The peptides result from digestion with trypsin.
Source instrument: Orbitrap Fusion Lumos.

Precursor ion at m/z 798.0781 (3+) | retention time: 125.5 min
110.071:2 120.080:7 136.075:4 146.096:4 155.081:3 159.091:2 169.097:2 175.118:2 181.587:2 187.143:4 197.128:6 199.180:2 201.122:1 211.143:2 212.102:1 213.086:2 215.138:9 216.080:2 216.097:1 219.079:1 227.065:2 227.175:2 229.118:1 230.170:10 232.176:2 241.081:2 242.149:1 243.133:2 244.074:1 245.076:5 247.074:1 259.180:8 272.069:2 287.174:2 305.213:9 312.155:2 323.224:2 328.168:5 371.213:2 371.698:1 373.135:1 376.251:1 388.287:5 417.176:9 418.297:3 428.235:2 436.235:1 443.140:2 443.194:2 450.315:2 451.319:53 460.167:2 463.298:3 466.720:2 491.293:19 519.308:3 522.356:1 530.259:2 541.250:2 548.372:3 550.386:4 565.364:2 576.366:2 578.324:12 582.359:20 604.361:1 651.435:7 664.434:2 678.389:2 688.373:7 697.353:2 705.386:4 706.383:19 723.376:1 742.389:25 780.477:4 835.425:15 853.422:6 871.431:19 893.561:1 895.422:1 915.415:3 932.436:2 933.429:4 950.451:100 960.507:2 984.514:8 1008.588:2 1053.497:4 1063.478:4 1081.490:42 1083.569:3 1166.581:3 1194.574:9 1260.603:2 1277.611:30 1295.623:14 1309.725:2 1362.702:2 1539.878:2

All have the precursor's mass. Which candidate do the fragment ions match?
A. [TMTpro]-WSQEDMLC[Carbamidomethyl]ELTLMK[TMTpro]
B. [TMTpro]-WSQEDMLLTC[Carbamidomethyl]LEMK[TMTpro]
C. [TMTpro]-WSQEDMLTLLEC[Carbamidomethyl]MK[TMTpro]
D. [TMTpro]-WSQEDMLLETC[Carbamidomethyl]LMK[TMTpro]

C fits best. Ion types: b and y; matched: 9 for A, 10 for B, 14 for C and 10 for D.

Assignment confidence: near certain, 99%
Explained peaks: y1 451.32, y2 582.36, y3 742.39, y3(2+) 371.70, y4 871.43, y5 984.51, b1 491.29, b2 578.32, b3 706.38, b4 835.43, b5 950.45, b6 1081.49, b7 1194.57, b8 1295.62, y4-18 853.42, b3-18 688.37, b5-18 932.44, b5-17 933.43, b6-18 1063.48, b8-18 1277.61, a1 463.30, a3 678.39, a6 1053.50, a7 1166.58, int LT-28 187.14, int LT-18 197.13, int LL-28 199.18, int LT 215.14, int SQ 216.10, int DM-28 219.08, int ED-18 227.07, int LL 227.18, int LE 243.13, int ED 245.08, int DM 247.07, int QED 373.14, int SQED 460.17, imm. W 159.09, whole tag 305.21